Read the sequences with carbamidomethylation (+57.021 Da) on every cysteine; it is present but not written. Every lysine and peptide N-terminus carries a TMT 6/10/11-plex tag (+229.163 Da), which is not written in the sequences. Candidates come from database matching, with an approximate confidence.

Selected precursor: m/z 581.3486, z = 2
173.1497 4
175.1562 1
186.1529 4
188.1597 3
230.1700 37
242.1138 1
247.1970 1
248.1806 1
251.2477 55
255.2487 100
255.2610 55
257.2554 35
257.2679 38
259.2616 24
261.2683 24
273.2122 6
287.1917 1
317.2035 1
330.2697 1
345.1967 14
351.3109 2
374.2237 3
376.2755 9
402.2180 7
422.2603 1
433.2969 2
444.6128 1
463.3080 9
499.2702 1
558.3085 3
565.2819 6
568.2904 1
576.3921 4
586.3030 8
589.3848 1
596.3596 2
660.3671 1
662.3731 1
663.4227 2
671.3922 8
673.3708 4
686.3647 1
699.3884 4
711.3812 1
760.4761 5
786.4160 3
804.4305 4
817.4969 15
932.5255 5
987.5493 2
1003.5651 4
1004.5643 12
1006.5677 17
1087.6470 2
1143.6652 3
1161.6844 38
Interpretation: DGPSLSK (highly likely)
Modifications: only the fixed ones | Precursor mass error: +1.7 ppm | Share of listed intensity explained: 29% | Bonds covered: 6 of 6 | Residues whose order the peaks leave open: none
Annotation:
230.1700	tag ion
317.2035	a1
345.1967	b1
374.2237	a2
376.2755	y1
402.2180	b2
463.3080	y2
499.2702	b3
558.3085	a4
568.2904	b4-18
576.3921	y3
586.3030	b4
663.4227	y4
671.3922	a5
699.3884	b5
760.4761	y5
786.4160	b6
817.4969	y6
1161.6844	precursor

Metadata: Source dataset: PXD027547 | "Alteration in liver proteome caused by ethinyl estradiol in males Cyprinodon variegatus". Taxonomy: Cyprinodon variegatus. Conditions of this sample: run type: fraction series; material: liver; sex: male; TMT mix: 5 ethinyl estradiol 100 ng/L pools and 5 solvent control (DMSO) pools; time: 7 days exposure. Digestion of the proteins employed trypsin. The spectra were recorded on LTQ Orbitrap Elite.